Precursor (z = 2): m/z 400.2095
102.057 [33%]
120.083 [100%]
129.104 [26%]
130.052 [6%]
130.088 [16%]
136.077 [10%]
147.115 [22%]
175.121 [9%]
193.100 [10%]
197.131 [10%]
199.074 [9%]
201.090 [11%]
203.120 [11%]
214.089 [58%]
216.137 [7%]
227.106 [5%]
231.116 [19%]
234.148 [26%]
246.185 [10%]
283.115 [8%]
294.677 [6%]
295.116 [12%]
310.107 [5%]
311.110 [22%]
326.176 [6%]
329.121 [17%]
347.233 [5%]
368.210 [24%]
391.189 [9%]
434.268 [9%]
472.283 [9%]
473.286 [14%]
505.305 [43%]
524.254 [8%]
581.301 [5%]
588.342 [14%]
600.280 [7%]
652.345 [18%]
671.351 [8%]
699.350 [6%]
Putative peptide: FM[+15.9949]ASISK
Confidence: high
Modifications: oxidation on M2; Calculated mass: 798.3946 Da; Mass error: +12.3 ppm; Explained intensity: 52%; Cleavages seen: 6 of 6; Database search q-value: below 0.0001
Labelled peaks: 120.083: immonium F, 129.104: y1-H2O+, 130.088: y1-NH3+, 147.115: y1+, 216.137: y2-H2O+, 231.116: b2-CH4SO+, 234.148: y2+, 295.116: b2+, 347.233: y3+, 368.210: parent-CH4SO++, 434.268: y4+, 505.305: y5+, 588.342: y6-CH4SO+, 652.345: y6+

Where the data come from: Conditions of this sample: material: bacterial cells; medium: meat simulation medium; time: exponential growth phase. The proteins were cleaved with trypsin. Instrument = Q Exactive HF-X; fragmentation = HCD.